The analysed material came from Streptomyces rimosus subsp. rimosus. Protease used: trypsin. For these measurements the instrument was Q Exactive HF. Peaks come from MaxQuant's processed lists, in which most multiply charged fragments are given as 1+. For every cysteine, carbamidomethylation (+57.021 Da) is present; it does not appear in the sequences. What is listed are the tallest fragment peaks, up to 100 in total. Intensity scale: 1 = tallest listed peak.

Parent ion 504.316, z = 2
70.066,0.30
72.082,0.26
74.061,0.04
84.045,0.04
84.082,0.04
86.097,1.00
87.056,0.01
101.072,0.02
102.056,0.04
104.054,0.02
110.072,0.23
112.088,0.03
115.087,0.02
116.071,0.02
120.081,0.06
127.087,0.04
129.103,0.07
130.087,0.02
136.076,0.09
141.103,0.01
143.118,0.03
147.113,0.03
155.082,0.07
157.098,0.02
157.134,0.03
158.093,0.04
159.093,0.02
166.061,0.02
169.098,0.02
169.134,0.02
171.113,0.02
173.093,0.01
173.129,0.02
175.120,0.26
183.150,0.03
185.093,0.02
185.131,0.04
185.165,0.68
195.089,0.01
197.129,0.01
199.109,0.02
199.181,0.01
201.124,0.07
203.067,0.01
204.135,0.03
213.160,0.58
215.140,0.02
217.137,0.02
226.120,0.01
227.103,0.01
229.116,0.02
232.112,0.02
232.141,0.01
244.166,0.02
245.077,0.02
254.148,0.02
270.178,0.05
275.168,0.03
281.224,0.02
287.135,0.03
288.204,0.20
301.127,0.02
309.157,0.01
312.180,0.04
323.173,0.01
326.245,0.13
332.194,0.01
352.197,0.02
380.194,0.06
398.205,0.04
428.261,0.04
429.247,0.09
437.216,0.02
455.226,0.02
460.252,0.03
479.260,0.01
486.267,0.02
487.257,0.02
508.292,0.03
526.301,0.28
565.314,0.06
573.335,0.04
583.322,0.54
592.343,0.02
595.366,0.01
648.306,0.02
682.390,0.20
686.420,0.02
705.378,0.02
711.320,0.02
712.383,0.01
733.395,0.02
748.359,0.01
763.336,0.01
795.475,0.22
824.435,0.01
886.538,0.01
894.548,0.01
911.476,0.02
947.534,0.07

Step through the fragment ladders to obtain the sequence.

The precursor appears at m/z 504.316 with charge 2+; its neutral mass is 1006.617 Da.

y-ion series, C-terminus onward, starting at 19.018 (water plus a proton):
y1 147.113: +128.095 = K
y2 204.135: +57.022 = G
y 332.194: +128.059 = a mass that would fit Q, or A + G
y 429.247: +97.053 = P
y 526.301: +97.054 = P
y 583.322: +57.021 = G
y 682.390: +99.068 = V
y 795.475: +113.085 = L/I
y 894.548: +99.073 = V
Subtract the last y ion from the whole peptide (MH+): 113.08 = L/I

Series: b; read from: N-terminus; start: a proton (1.007):
b2 213.160: +212.153 = a mass that would fit L/I + V
b3 326.245: +113.085 = L/I

So far the sequence reads LVLVGPP[128.059]GK, with masses in place of the unread parts. Any L could be I.

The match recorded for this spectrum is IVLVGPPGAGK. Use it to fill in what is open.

GA weighs 128.059, for the gap of 128.059.
The peptide's calculated mass is 1006.618 Da.

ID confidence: 99%
Fragment ions: 147.113 is y1, 204.135 is y2, 332.194 is y4, 429.247 is y5, 526.301 is y6, 583.322 is y7, 682.390 is y8, 795.475 is y9, 894.548 is y10, 213.160 is b2, 326.245 is b3, 129.103 is y1-H2O, 130.087 is y1-NH3, 185.165 is a2, 127.087 is internal GP-CO, 155.082 is internal GP, 157.098 is internal VG, 226.120 is internal PGA, 309.157 is internal GPPG, 323.173 is internal PPGA, 380.194 is internal PPGAG, 70.066 is P immonium, 72.082 is V immonium, 84.082 is K-NH3 immonium, 86.097 is L/I immonium